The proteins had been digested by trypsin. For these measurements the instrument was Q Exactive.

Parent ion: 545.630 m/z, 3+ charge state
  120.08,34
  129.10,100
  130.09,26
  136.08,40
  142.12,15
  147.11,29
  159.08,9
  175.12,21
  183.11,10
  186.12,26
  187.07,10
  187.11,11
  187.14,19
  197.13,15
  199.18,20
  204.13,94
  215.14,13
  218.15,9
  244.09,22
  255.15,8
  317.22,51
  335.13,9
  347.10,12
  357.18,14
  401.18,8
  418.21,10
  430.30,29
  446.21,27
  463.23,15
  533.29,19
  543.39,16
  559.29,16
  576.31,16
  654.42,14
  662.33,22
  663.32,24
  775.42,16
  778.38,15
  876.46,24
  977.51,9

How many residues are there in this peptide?
The peptide has 15 residues.

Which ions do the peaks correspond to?
129.10 (y1-H2O) | 130.09 (y1-NH3) | 136.08 (Imm-Y) | 147.11 (y1) | 159.08 (int(DA-CO)) | 186.12 (y2-H2O) | 187.07 (int(DA)) | 187.11 (y2-NH3) | 204.13 (y2) | 244.09 (int(DQ)) | 317.22 (y3) | 335.13 (int(YGN)) | 357.18 (int(DQL)) | 430.30 (y4) | 446.21 (b4-NH3) | 463.23 (b4) | 543.39 (y5) | 559.29 (b5-NH3) | 576.31 (b5) | 654.42 (y6-NH3) | 778.38 (b7)

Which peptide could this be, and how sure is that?
1) KYGNLSDADQLLIGK | very strong, 99%

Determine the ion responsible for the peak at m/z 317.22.
The ion y3 gives the peak at m/z 317.22; it corresponds to the last 3 residues (IGK), charge 1+.

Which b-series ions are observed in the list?
b4, b5 and b7.

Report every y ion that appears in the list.
y1, y2, y3, y4 and y5.

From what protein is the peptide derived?
Sigma-54 interaction domain protein (BG04_4476, A0A0B6APH4), residues 22 to 36.